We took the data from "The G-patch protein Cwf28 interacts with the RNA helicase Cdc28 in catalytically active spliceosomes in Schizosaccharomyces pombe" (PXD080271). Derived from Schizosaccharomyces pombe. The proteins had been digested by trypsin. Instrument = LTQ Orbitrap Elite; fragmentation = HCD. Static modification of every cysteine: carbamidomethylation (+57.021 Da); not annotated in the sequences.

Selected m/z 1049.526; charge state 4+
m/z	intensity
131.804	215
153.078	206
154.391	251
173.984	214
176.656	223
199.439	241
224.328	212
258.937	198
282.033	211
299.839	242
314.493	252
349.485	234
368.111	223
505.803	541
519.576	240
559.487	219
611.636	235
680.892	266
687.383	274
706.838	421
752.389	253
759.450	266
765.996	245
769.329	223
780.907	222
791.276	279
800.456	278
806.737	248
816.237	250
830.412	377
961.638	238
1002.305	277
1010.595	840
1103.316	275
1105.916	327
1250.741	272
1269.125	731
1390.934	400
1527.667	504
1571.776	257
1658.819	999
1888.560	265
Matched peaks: 505.80 -> y9++, 687.38 -> y6, 706.84 -> b13++, 800.46 -> y7, 1010.60 -> y9, 1269.13 -> y22++, 1658.82 -> b15
Suggested sequence: SVALSEYHQPSNVFVPPEDPDLPAFFWDPIINPITSR
Posterior probability: 0.60